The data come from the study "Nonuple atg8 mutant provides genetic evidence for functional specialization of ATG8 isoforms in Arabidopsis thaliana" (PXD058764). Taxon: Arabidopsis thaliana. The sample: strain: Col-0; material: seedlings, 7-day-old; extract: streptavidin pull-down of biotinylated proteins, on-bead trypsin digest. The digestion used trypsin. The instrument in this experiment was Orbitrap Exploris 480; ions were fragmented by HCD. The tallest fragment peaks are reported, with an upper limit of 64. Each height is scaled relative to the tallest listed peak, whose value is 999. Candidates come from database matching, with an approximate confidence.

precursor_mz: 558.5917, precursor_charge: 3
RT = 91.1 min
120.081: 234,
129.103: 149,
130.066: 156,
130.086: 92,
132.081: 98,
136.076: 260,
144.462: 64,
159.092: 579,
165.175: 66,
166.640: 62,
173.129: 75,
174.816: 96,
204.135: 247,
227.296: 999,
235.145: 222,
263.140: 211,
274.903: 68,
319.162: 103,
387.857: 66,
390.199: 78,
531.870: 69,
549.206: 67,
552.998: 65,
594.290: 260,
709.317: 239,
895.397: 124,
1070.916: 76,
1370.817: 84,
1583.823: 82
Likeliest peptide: VYIQGSMWDGFADGK
ID confidence: 0.99
Elemental formula: C76H108N18O23S; Mass error: -1.4 ppm; Backbone bonds with an ion: 7 of 14
Peak identities: 159.092 (immonium W), 594.290 (y6), 136.076 (immonium Y), 204.135 (y2), 709.317 (y7), 120.081 (immonium F), 235.145 (a2), 263.140 (b2), 129.103 (y1-18), 895.397 (y8), 319.162 (y3), 130.086 (y1-17), 390.199 (y4)